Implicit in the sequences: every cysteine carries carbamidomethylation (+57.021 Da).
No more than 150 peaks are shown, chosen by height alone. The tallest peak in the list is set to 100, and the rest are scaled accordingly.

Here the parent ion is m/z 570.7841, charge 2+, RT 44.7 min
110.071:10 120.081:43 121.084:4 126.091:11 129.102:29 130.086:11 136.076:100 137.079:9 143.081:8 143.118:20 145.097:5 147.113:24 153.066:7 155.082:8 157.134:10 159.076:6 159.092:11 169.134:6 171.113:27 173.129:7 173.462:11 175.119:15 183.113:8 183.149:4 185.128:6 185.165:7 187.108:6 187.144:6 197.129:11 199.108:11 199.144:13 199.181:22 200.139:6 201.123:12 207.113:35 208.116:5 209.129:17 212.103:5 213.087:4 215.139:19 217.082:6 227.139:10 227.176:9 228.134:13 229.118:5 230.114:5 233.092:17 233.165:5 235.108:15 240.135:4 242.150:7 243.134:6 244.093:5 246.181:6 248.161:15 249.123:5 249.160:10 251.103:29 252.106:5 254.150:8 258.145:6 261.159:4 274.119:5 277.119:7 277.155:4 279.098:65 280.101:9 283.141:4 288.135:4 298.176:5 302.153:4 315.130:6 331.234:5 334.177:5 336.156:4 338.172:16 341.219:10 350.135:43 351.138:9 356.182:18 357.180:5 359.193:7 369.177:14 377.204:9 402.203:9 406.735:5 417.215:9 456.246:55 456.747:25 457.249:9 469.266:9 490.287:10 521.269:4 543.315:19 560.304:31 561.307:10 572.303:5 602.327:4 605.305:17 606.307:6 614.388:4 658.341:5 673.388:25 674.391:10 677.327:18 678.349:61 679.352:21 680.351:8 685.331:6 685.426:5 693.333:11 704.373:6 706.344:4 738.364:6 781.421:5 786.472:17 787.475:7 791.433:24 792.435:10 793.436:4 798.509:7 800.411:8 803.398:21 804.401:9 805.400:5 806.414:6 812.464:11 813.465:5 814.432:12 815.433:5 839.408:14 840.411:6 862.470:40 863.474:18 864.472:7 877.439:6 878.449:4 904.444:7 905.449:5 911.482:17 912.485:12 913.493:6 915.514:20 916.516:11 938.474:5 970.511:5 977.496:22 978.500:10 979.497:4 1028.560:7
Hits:
1. YDALGMIETK 99%
Precursor mass error: +0.3 ppm
Intensity explained: 33%
Bond coverage: 8 of 9
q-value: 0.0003
What each peak is: y1-H2O (129.102), y1-NH3 (130.086), imm. Y (136.076), imm. Y M+1 (137.079), y1 (147.113), int ALG (242.150), y2 (248.161), a2 (251.103), a2 M+1 (252.106), b2 (279.098), b2 M+1 (280.101), int LGM (302.153), b3 (350.135), b3 M+1 (351.138), y3-H2O (359.193), y3 (377.204), y4 (490.287), y6 (678.349), y6 M+1 (679.352), y6 M+2 (680.351), y7 (791.433), y7 M+1 (792.435), y7 M+2 (793.436), y8 (862.470), y8 M+1 (863.474), y8 M+2 (864.472), y9 (977.496), y9 M+1 (978.500), y9 M+2 (979.497)

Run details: Experimental condition: organism: mouse gut microbiome with Escherichia coli spike-in; material: feces peptides spiked with E. coli peptides; treatment: 13C-labeled E. coli peptide spike-in; dose: 2 atom% 13C. The digesting enzyme was trypsin. Precursors were fragmented using HCD; instrument: Orbitrap Fusion.